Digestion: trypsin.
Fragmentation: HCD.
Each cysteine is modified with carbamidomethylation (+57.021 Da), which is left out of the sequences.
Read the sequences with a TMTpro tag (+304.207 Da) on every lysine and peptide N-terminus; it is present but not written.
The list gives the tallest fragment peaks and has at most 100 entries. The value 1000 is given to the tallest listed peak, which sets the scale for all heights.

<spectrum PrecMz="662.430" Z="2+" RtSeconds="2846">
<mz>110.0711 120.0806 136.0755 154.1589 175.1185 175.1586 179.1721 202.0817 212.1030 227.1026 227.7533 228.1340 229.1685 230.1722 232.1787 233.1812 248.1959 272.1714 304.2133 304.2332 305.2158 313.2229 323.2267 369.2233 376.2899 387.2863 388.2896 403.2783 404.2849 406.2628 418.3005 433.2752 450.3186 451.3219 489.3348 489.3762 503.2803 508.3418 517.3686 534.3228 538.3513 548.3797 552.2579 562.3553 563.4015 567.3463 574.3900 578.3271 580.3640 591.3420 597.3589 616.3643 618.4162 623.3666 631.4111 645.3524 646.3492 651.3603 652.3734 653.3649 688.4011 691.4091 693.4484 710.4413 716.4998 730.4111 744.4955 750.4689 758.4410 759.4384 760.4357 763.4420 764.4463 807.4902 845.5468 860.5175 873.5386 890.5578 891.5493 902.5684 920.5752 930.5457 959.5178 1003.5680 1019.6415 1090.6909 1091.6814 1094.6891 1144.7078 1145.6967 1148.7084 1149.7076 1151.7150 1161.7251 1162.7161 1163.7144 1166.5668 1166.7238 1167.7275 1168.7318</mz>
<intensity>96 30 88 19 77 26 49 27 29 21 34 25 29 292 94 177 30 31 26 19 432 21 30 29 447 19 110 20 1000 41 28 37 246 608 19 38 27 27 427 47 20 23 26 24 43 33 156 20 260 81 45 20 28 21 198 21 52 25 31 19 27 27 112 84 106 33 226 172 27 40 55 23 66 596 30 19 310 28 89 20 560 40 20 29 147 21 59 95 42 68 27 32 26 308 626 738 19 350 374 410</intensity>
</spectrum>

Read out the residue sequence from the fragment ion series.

The precursor ion at m/z 662.430 carries charge 2+, so its neutral mass is 1322.845 Da.

y series, reading in from the C-terminus, initial value water plus a proton (19.018):
y1 451.3219: +432.3041 = K(+304.21)
y2 580.3640: +129.0421 = E
y3 693.4484: +113.0844 = L/I
y4 750.4689: +57.0205 = G
y5 807.4902: +57.0213 = G
y6 920.5752: +113.0850 = L/I
Remaining mass between the last y ion and MH+: 403.28 = V with the terminal +304.21

The b ions, taken from the N-terminus, build up from a proton (1.007):
b1 404.2849: +403.2776 = V with the terminal +304.21
b2 517.3686: +113.0837 = L/I
b3 574.3900: +57.0214 = G
b4 631.4111: +57.0211 = G
b5 744.4955: +113.0844 = L/I
b6 873.5386: +129.0431 = E
Delta (MH+ - H2O - last b): 432.30 = K(+304.21)

The spectrum matches VIGGLEK, whose calculated mass is 1322.842 Da. The mass differences alone cannot distinguish L from I.

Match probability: 99%
Matched peaks: int. IGG at 228.1340 | intact tag at 305.2158 | a1 at 376.2899 | b1 at 404.2849 | y1 at 451.3219 | a2 at 489.3762 | b2 at 517.3686 | y2-H2O at 562.3553 | b3 at 574.3900 | y2 at 580.3640 | b4 at 631.4111 | y3 at 693.4484 | a5 at 716.4998 | b5 at 744.4955 | y4 at 750.4689 | y5 at 807.4902 | a6 at 845.5468 | b6 at 873.5386 | y6-H2O at 902.5684 | y6 at 920.5752